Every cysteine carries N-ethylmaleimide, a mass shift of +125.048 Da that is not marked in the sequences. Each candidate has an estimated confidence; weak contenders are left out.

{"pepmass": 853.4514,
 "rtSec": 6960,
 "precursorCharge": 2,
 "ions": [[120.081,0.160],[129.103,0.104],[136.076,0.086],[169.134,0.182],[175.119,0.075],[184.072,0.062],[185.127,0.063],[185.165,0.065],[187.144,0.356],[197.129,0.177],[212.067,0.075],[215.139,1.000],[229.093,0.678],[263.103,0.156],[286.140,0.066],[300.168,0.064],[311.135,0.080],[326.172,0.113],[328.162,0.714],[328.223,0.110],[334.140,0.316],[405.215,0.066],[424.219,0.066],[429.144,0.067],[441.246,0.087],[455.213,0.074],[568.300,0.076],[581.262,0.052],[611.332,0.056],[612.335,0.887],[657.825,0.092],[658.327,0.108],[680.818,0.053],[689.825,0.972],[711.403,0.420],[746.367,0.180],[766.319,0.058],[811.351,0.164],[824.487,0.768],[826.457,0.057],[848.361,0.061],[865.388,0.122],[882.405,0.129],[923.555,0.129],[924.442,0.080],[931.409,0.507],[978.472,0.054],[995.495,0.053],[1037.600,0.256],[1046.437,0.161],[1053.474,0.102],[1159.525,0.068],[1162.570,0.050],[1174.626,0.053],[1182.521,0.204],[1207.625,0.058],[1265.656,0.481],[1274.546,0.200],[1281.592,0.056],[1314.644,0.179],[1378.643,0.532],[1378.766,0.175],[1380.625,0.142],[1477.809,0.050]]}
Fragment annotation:
| m/z | ion |
|---|---|
| 612.335 | y6 |
| 824.487 | y8 |
| 328.162 | b3 |
| 229.093 | b2 |
| 1265.656 | y11 |
| 711.403 | y7 |
| 1037.600 | y10 |
| 169.134 | int(VP-CO) |
| 197.129 | int(VP) |
| 923.555 | y9 |
| 865.388 | b7-NH3 |
| 326.172 | y3-NH3 |
| 441.246 | b4 |
| 311.135 | b3-NH3 |
| 212.067 | b2-NH3 |
| 424.219 | b4-NH3 |
| 300.168 | a3 |
| 185.127 | y1 |
| 766.319 | b6-NH3 |
| 978.472 | b8-NH3 |
| 995.495 | b8 |
| 1477.809 | y13 |
Proposed sequence: NNVLCNVIVPTAASR[+10.0083]
P(correct): 99%
Alternatives: none found
Molecular formula: C66[13C]6H122N18[15N]4O23S; Mass error: +1.5 ppm; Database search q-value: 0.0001; Taxon: Drosophila melanogaster; Observed mass: 1704.888 Da

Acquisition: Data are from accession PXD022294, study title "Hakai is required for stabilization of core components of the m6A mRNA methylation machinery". Sampled organism(s): Drosophila melanogaster. The study asks how the E3 ubiquitin ligase Hakai contributes to the m6A mRNA methyltransferase complex in Drosophila S2R+ cells. Proteome analyses compared Hakai-depleted cells with lacZ dsRNA control cells using SILAC forward and reverse label swaps, and label-free proteomes were acquired for control knockdowns. Experimental condition: strain: S2R+; material: cells; silac mix: Hakai knockdown (heavy) vs lacZ control knockdown (light), forward. Digestion: trypsin. The spectra come from Q Exactive Plus, and fragmentation was by HCD.